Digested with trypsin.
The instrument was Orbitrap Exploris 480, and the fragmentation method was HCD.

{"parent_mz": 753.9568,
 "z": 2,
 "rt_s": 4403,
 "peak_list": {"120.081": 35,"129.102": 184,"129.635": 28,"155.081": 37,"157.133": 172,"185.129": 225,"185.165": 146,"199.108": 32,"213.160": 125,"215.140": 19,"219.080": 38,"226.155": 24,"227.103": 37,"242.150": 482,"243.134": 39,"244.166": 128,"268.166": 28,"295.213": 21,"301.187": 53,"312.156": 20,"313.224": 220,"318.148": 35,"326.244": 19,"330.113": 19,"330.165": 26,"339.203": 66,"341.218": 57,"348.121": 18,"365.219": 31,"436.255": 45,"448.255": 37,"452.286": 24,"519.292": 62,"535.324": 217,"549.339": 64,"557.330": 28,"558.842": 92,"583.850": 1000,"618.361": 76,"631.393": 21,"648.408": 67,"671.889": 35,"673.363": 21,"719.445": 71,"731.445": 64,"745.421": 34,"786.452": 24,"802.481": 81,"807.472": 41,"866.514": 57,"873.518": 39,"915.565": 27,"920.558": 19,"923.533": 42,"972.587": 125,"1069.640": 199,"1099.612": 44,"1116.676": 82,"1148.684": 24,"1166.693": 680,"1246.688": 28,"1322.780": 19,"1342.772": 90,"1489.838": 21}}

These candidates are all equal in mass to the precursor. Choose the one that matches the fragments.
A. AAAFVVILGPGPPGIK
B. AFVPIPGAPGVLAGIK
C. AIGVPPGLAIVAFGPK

C - AIGVPPGLAIVAFGPK. Matched b and y fragment ions: 0 for A, 0 for B and 17 for C.

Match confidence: near certain, 99%
Ions assigned:
m/z 120.081: imm. F
m/z 129.102: y1-H2O
m/z 155.081: int(PG)
m/z 157.133: a2
m/z 185.129: b2
m/z 226.155: y2-H2O
m/z 242.150: b3
m/z 244.166: y2
m/z 268.166: int(PGL)
m/z 301.187: y3
m/z 313.224: a4
m/z 339.203: int(PGLA)
m/z 341.218: b4
m/z 365.219: int(PPGL)
m/z 436.255: int(PPGLA)
m/z 448.255: y4
m/z 452.286: int(PGLAI)
m/z 519.292: y5
m/z 535.324: b6
m/z 549.339: int(PPGLAI)
m/z 583.850: y12 2+
m/z 618.361: y6
m/z 731.445: y7
m/z 802.481: y8
m/z 915.565: y9
m/z 972.587: y10
m/z 1069.640: y11
m/z 1166.693: y12
m/z 1322.780: y14
Likely interfering peptide: VILESMVFPEPVIHIAIEPK [z=3] - b2 213.160, b3 326.244, y5 557.330, b6 673.363, y7 807.472, y8 920.558, y10 1116.676, y12 1342.772, y13 1489.838